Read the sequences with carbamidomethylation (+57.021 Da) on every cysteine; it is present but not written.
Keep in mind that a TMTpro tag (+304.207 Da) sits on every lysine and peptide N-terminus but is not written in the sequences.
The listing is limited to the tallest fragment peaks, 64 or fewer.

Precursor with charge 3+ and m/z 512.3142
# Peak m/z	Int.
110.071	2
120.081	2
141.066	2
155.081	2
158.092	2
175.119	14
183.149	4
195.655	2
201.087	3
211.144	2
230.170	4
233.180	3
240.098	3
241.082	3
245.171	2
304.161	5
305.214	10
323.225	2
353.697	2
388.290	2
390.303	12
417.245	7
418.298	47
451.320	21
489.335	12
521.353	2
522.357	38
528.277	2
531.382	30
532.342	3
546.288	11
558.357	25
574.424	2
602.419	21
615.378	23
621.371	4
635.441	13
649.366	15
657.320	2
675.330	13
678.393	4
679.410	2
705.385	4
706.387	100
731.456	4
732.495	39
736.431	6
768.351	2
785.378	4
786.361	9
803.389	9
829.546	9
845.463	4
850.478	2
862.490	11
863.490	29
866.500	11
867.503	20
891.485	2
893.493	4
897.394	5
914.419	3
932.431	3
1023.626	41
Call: IACGPPLAK [very strong]
Modifications: only the fixed ones
Error: +0.6 ppm
Intensity explained: 48%
Bond coverage: 8 of 8
Residues the ladder does not order: none
Fragment assignments: y1 451.320, y2 522.357, y3 635.441, y4 732.495, y5 829.546, b1 418.298, b2 489.335, b3 649.366, b4 706.387, a1 390.303, a3 621.371, a4 678.393, int GP 155.081, int PL-CO 183.149, int PL 211.144, tag ion 305.214

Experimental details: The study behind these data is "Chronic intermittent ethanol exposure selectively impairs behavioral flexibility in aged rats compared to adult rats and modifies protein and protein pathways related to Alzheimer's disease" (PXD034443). Sample organism: Rattus norvegicus. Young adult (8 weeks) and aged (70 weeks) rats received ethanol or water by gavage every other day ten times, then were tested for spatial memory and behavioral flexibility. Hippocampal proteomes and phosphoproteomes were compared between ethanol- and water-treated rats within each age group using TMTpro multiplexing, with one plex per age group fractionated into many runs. Recorded for this sample: material: hippocampus; time: aged (70 weeks old at start); tmt mix: ethanol gavage and water gavage rats; fraction: 15. Proteins were subjected to digestion with trypsin. Instrument used: Q Exactive HF.